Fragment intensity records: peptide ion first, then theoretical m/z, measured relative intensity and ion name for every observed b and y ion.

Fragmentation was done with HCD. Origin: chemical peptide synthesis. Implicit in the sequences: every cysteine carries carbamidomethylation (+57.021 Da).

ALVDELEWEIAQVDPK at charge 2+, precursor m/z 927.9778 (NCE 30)
147.1128;569 [y1]  185.1284;5347 [b2]  244.1656;10000 [y2]  284.1969;803 [b3]  359.1925;1704 [y3]  399.2238;1188 [b4]
458.2609;1089 [y4]  528.2664;1836 [b5]  543.2849;111 [y9^2+]  586.3195;1416 [y5]  641.3505;917 [b6]  657.3566;3784 [y6]
770.4407;2869 [y7]  899.4833;2939 [y8]  956.4724;508 [b8]  1085.5626;4866 [y9]  1214.6052;3186 [y10]  1327.6892;1272 [y11]
1456.7318;191 [y12]  1571.7588;547 [y13]

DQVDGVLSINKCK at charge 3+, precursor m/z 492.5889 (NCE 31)
147.1128;956 [y1]  244.0928;10000 [b2]  307.1435;2117 [y2]  331.6863;283 [y5^2+]  343.1612;288 [b3]  375.2024;2445 [y6^2+]
431.7444;5762 [y7^2+]  435.2384;1044 [y3]  481.2786;898 [y8^2+]  509.7893;5923 [y9^2+]  515.2096;188 [b5]  549.2814;3843 [y4]
567.3028;7979 [y10^2+]  614.2780;174 [b6]  616.8370;5498 [y11^2+]  662.3654;2808 [y5]  749.3975;9736 [y6]  862.4815;8525 [y7]
961.5499;227 [y8]  1018.5714;1167 [y9]  1133.5983;743 [y10]

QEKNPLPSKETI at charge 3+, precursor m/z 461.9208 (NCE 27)
132.1019;107 [y1]  233.1496;27 [y2]  250.6268;44 [b4^2+]  258.1085;82 [b2]  289.1632;29 [y5^2+]  299.1532;1552 [b5^2+]
337.6896;1182 [y6^2+]  355.6952;385 [b6^2+]  386.2034;81 [b3]  490.2871;448 [y4]  500.2463;978 [b4]  563.8270;28 [y10^2+]
577.3192;461 [y5]  597.2991;532 [b5]  626.8303;75 [b11^2+]  674.3719;10000 [y6]  710.3832;144 [b6]  787.4560;48 [y7]
884.5088;31 [y8]

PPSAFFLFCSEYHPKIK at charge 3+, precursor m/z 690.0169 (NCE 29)
147.1128;4795 [y1]  195.1128;541 [b2]  260.1969;2695 [y2]  282.1448;1003 [b3]  311.7054;539 [y5^2+]  353.1819;1392 [b4]
388.2918;1057 [y3]  393.2371;621 [y6^2+]  485.3446;10000 [y4]  500.2504;2080 [b5]  501.2744;1443 [y8^2+]  581.2897;2681 [y9^2+]
622.4035;1486 [y5]  647.3188;5278 [b6]  654.8239;1495 [y10^2+]  711.3659;1108 [y11^2+]  760.4028;7607 [b7]  784.9001;1346 [y12^2+]
785.4669;2908 [y6]  792.3530;701 [b13^2+]  858.4343;2046 [y13^2+]  904.9269;1556 [b15^2+]  907.4713;3386 [b8]  914.5094;1162 [y7]
937.4689;2391 [y15^2+]  985.9953;3665 [y16^2+]  1001.5414;4360 [y8]  1067.5020;706 [b9]  1154.5339;554 [b10]  1161.5721;3735 [y9]
1283.5765;1254 [b11]  1308.6405;2277 [y10]  1421.7246;717 [y11]  1446.6399;910 [b12]

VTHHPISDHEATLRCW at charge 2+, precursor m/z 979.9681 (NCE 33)
338.1823;5190 [b3]  475.2412;3220 [b4]  521.2289;201 [y3]  634.3130;216 [y4]  637.7828;191 [y10^2+]  685.3780;260 [b6]
735.3607;217 [y5]  742.8512;1683 [y12^2+]  806.3978;1010 [y6]  811.3806;2166 [y13^2+]  879.9101;558 [y14^2+]  887.4370;795 [b8]
930.4339;378 [y15^2+]  935.4404;458 [y7]  1072.4993;3840 [y8]  1187.5262;424 [y9]  1274.5582;918 [y10]  1387.6423;748 [y11]
1484.6951;10000 [y12]  1621.7540;567 [y13]

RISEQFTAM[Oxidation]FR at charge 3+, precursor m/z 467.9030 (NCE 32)
175.1190;1509 [y1]  235.1150;112 [y3^2+]  243.6372;99 [b4^2+]  270.1924;1462 [b2]  270.6336;231 [y4^2+]  307.6665;145 [b5^2+]
321.1574;352 [y5^2+]  322.1874;1514 [y2]  357.2245;1798 [b3]  431.7245;298 [b7^2+]  469.2228;2281 [y3]  486.2671;7612 [b4]
523.2422;85 [y8^2+]  540.2599;5039 [y4]  614.3256;10000 [b5]  623.3002;300 [y10^2+]  641.3076;5635 [y5]  761.3940;1799 [b6]
788.3760;1702 [y6]  862.4418;122 [b7]

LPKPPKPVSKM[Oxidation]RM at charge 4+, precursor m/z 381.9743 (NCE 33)
211.1441;115 [b2]  288.8192;290 [y7^3+]  291.1485;44 [y4^2+]  306.1594;126 [y2]  334.6646;251 [y5^2+]  339.2391;59 [b3]
363.8684;60 [y9^3+]  384.1988;276 [y6^2+]  396.2194;1410 [y10^3+]  432.7251;2268 [y7^2+]  436.2918;38 [b4]  438.9177;184 [y11^3+]
453.1948;427 [y3]  471.2686;165 [y12^3+]  496.7726;640 [y8^2+]  545.2990;1776 [y9^2+]  581.2898;239 [y4]  593.8254;10000 [y10^2+]
657.8729;213 [y11^2+]  668.3218;1226 [y5]  767.3903;326 [y6]  864.4430;1963 [y7]  992.5380;247 [y8]  1089.5907;270 [y9]

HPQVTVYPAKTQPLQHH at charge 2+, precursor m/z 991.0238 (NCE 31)
156.0768;3088 [y1]  235.1190;10000 [b2]  293.1357;2617 [y2]  363.1775;906 [b3]  421.1942;687 [y3]  462.2459;1217 [b4]
631.3311;5205 [y5]  662.3621;966 [b6]  825.4254;2084 [b7]  844.9596;1149 [b15^2+]  860.4373;801 [y7]  873.9680;1105 [y15^2+]
913.4890;4268 [b16^2+]  922.4781;6641 [b8]  922.4943;6641 [y16^2+]  988.5323;1136 [y8]  1059.5695;733 [y9]  1156.6222;5322 [y10]
1319.6855;3845 [y11]  1519.8016;1248 [y13]

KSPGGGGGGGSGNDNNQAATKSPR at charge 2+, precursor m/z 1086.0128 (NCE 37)
175.1190;1669 [y1]  272.1717;5630 [y2]  359.2037;6953 [y3]  487.2987;2681 [y4]  588.3464;5459 [y5]  659.3835;4087 [y6]
730.4206;4326 [y7]  858.4792;2603 [y8]  901.4122;875 [y20^2+]  929.9230;936 [y21^2+]  970.4337;3921 [b13]  972.5221;2196 [y9]
978.4493;8569 [y22^2+]  1021.9653;1213 [y23^2+]  1085.4607;770 [b14]  1086.5651;10000 [y10]  1201.5920;1924 [y11]  1315.6349;961 [y12]
1372.6564;1696 [y13]  1459.6884;1219 [y14]  1516.7098;1521 [y15]  1573.7313;974 [y16]  1687.7743;1082 [y18]  1744.7958;712 [y19]

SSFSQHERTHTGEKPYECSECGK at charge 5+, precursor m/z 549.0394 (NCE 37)
147.1128;4890 [y1]  175.0713;6064 [b2]  204.1343;6528 [y2]  364.1649;10000 [y3]  493.2075;2429 [y4]  565.2181;2620 [y9^2+]
580.2396;9893 [y5]  689.9668;1405 [y17^3+]  735.6531;5005 [y18^3+]  740.2702;7603 [y6]  772.8214;1931 [y13^2+]  807.3500;3914 [y20^3+]
869.3128;6094 [y7]  1032.3761;3049 [y8]  1129.4288;6460 [y9]

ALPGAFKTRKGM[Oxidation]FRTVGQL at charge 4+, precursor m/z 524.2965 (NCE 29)
132.1019;2169 [y1]  185.1284;1201 [b2]  557.3082;261 [b6]  560.3118;180 [b15^3+]  605.0016;599 [y16^3+]  612.3418;160 [b17^3+]
637.3525;10000 [y17^3+]  655.0280;692 [b18^3+]  705.3878;229 [y12^2+]  769.4352;215 [y13^2+]  842.9694;250 [y14^2+]  878.4880;213 [y15^2+]
906.9987;251 [y16^2+]

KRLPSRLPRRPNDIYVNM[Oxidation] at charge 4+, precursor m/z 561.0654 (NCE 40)
166.0532;6245 [y1]  280.0962;1609 [y2]  285.2033;462 [b2]  369.7403;920 [b6^2+]  420.9423;257 [b10^3+]  464.2347;305 [y11^3+]
491.3075;1367 [b12^3+]  529.6498;10000 [b13^3+]  567.3445;3110 [b14^3+]  621.6990;5806 [b15^3+]  654.7218;1947 [b16^3+]  692.7361;1642 [b17^3+]